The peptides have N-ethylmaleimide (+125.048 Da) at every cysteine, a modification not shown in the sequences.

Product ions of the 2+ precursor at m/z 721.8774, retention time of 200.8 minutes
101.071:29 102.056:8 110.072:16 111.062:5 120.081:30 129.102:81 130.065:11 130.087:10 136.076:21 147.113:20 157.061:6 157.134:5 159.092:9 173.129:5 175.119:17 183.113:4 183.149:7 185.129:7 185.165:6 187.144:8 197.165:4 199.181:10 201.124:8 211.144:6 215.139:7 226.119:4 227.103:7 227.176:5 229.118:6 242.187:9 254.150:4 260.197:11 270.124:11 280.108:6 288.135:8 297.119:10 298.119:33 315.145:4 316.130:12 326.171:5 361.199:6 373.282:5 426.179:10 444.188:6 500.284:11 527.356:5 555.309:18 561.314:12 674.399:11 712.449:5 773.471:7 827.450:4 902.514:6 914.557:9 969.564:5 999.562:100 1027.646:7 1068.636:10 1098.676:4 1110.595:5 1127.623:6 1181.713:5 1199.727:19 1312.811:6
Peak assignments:
ion	m/z
Q immonium	101.071
a1	102.056
W immonium	159.092
y1	175.119
a2	288.135
b2-H2O	298.119
b2	316.130
internal PEV	326.171
y2	361.199
b3-H2O	426.179
b3	444.188
y8²⁺	500.284
y9-H2O²⁺	555.309
y4	561.314
y5	674.399
y6	773.471
y7	902.514
y8	999.562
y9-NH3	1110.595
y9	1127.623
Best hit: EWQPEVLSIWR - confident
PTMs: none
Calculated mass: 1441.7354 Da
Precursor mass error: +3.4 ppm
Backbone bonds with an ion: 8 of 10
Source protein: Eukaryotic translation initiation factor 4G2, isoform A (eIF4G2, Q9VCH1)
Position in protein: 1713-1723
Taxon: Drosophila melanogaster
Looks chimeric with: KITALEELAVIIK (2+, m/z 720.96): y1 147.113, b2 242.187, y2 260.197, y3 373.282, b5 527.356, y8 914.557, b9 969.564, y9 1027.646, b10 1068.636, y10 1098.676, b11 1181.713, y11 1199.727, y12 1312.811

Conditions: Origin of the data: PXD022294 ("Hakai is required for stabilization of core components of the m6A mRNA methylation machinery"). Origin (species): Drosophila melanogaster. Recorded for this sample: strain: S2R+; material: cells; genotype: control knockdown (lacZ dsRNA). Proteins were subjected to digestion with trypsin. The instrument was Q Exactive Plus, and the fragmentation method was HCD.